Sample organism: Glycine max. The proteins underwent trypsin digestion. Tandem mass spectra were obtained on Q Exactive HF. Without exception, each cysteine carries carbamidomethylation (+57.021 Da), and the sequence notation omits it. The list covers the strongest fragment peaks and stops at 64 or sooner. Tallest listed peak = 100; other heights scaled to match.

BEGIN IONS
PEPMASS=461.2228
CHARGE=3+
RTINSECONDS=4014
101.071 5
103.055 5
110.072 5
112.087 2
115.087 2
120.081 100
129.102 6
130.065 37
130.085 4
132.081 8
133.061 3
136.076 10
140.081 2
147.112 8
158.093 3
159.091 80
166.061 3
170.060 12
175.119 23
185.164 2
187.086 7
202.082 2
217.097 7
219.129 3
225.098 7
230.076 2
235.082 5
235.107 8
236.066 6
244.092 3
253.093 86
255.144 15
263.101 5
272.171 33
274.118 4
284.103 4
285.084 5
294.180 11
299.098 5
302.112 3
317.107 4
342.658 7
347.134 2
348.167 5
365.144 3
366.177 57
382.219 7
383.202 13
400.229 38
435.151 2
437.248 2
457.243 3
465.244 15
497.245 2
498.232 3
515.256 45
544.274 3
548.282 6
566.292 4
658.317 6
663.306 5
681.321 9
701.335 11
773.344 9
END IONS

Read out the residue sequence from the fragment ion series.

The precursor's neutral mass is 1380.647 Da, given m/z 461.2228 and charge 3+.

y series read C-terminus first; origin at water plus a proton (19.018):
y1 175.119: +156.101 = R
y2 272.171: +97.052 = P
y3 400.229: +128.058 = Q
y4 515.256: +115.027 = D
y5 701.335: +186.079 = W
Last y ion to MH+: 680.32 = a stretch that the mass alone does not identify

The b series goes from the N-terminus, and its starting value is a proton (1.007):
b2 253.093: +252.086 = perhaps D + H (order unknown)
b3 366.177: +113.084 = L/I
b4 465.244: +99.067 = V
b5 566.292: +101.048 = T
b6 681.321: +115.029 = D

From these steps alone: <gap 252.086>LVTDWDQPR. I and L are not distinguished.

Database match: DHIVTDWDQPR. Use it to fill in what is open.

DH weighs 252.086, for the gap of 252.086.
Total: 1380.642 Da calculated, 1380.647 Da from the precursor.

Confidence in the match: 0.99
Fragment assignments:
101.071: imm. Q
110.072: imm. H
112.087: imm. R-NH3
158.093: y1-NH3+
159.091: imm. W
175.119: y1+
225.098: a2+
235.082: b2-H2O+
244.092: int DQ
253.093: b2+
255.144: y2-NH3+
272.171: y2+
274.118: int DW-CO
302.112: int DW
342.658: y5-NH3++
348.167: b3-H2O+
366.177: b3+
382.219: y3-H2O+
383.202: y3-NH3+
400.229: y3+
437.248: a4+
465.244: b4+
497.245: y4-H2O+
498.232: y4-NH3+
515.256: y4+
548.282: b5-H2O+
566.292: b5+
663.306: b6-H2O+
681.321: b6+
701.335: y5+
Likely co-fragmented peptide: FDNSYFK [z=2] - y1+ 147.112, b2+ 263.101, y2+ 294.180, y3+ 457.243, y4+ 544.274, y5+ 658.317, y6+ 773.344